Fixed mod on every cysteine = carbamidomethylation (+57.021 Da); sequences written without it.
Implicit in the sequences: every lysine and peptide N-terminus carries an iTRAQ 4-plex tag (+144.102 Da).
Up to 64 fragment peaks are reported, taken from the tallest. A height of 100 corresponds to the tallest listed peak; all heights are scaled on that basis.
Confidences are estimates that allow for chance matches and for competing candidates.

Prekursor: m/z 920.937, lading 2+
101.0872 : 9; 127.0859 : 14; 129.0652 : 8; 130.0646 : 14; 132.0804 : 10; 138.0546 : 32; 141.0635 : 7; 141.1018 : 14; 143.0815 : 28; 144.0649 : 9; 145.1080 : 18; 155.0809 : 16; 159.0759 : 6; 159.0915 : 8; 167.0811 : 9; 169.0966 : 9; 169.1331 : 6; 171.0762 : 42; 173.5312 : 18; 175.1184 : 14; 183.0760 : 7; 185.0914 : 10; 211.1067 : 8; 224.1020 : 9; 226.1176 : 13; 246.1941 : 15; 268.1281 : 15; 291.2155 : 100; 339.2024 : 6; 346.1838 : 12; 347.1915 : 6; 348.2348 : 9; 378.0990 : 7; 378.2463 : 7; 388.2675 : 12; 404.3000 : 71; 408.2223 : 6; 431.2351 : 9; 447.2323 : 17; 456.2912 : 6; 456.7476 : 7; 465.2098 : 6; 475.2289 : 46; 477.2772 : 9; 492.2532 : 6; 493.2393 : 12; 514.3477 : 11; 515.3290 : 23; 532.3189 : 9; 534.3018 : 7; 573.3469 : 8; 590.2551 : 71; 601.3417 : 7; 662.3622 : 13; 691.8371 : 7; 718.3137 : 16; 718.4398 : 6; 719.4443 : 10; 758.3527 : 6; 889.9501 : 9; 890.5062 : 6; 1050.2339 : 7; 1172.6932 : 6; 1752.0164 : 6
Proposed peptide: SNEDQSM[Oxidation]GNWQIK (prob. 0.99)
Modifications: oxidation on M7 | Theoretical neutral mass: 1839.8665 Da | Intensity explained: 42% | Bond coverage: 7 of 12 | Species: Homo sapiens | Observed mass: 1839.859 Da | Order not shown by the fragments: S1-N2, S6-N9, W10-Q11
Fragment matches:
291.2155: y1
404.3000: y2
718.4398: y4
346.1838: b2
475.2289: b3
590.2551: b4
718.3137: b5
514.3477: y3-H2O
515.3290: y3-NH3
447.2323: a3
159.0915: immonium W
145.1080: cleaved tag

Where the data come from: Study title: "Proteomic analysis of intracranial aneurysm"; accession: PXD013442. Sample source (organism): Homo sapiens. Enzymatic digestion was performed using trypsin. Mass spectrometer: LTQ Orbitrap. Fragmentation method: HCD.